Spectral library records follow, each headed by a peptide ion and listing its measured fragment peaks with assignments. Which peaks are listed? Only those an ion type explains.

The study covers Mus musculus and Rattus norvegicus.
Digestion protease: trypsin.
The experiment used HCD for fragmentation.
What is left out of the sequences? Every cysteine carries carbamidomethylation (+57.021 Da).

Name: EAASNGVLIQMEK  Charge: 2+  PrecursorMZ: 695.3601
101.072 10 imm Q
102.056 13 a1
129.103 24 y1-H2O
130.087 12 y1-NH3
131.082 13 int AS-CO
141.066 7 int AS-H2O
147.114 25 y1
159.077 13 int AS
172.072 5 int NG
173.093 52 a2
183.077 27 b2-H2O
184.073 5 int SN-H2O
199.181 7 int LI-CO
201.088 65 b2
202.082 6 int SN
227.177 5 int LI
242.151 12 int IQ
244.129 3 a3
254.114 23 b3-H2O
258.144 17 y2-H2O
259.105 8 int SNG
261.092 4 int ME
270.183 6 int GVL
271.141 12 int NGV
272.127 14 b3
273.122 4 int ASN
276.157 18 y2
330.142 7 int ASNG
341.147 24 b4-H2O
355.236 16 int LIQ
389.152 9 int QME
407.197 41 y3
502.231 5 int IQME
512.212 32 b6-H2O
513.198 14 b6-NH3
517.244 25 y4-H2O
518.230 33 y4-NH3
535.256 56 y4
611.281 5 b7-H2O
612.270 4 b7-NH3
648.341 55 y5
761.425 100 y6
860.494 22 y7
917.515 62 y8
1014.532 5 y9-NH3
1031.562 22 y9
1101.573 7 y10-NH3
1118.593 32 y10
1189.625 12 y11
Conf.: almost certain, 99%

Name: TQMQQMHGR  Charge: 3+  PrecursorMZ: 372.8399
101.072 33 imm Q
104.053 78 imm M
110.072 100 imm H
129.112 15 imm R
175.120 55 y1
230.115 33 b2
232.141 95 y2
306.142 29 y5-NH3 2+
369.200 87 y3
370.169 50 y6-NH3 2+
388.166 20 int QMQ
444.204 26 y7 2+
499.722 29 y8-NH3 2+
500.239 96 y4
611.274 25 y5-NH3
628.299 77 y5
739.336 18 y6-NH3
756.362 40 y6
Conf.: almost certain, 99%

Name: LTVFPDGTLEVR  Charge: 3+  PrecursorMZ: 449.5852
102.056 8 imm E
112.088 5 imm R-NH3
120.082 100 imm F
158.093 13 y1-NH3
159.077 5 int GT
173.129 39 int TV-CO
175.120 55 y1
185.093 5 int PD-CO
187.145 46 a2
197.129 29 b2-H2O
201.125 31 int TV
213.088 28 int PD
215.141 36 b2
219.151 28 int VF-CO
243.135 11 int LE
247.148 6 int VF
257.162 13 y2-NH3
258.660 7 y4 2+
270.111 10 int PDG
274.189 91 y2
296.198 55 b3-H2O
314.210 12 b3
348.193 5 int TVF
360.159 7 int FPD
385.220 9 y3-H2O
403.231 77 y3
433.285 8 a4
434.732 41 y8-H2O 2+
443.739 7 y8 2+
461.280 9 b4
508.767 6 y9-NH3 2+
516.316 81 y4
617.365 7 y5
656.375 23 y6-H2O
674.387 32 y6
771.402 36 y7-H2O
789.407 12 y7
868.460 38 y8-H2O
886.477 9 y8
1015.521 7 y9-H2O
Conf.: almost certain, 99%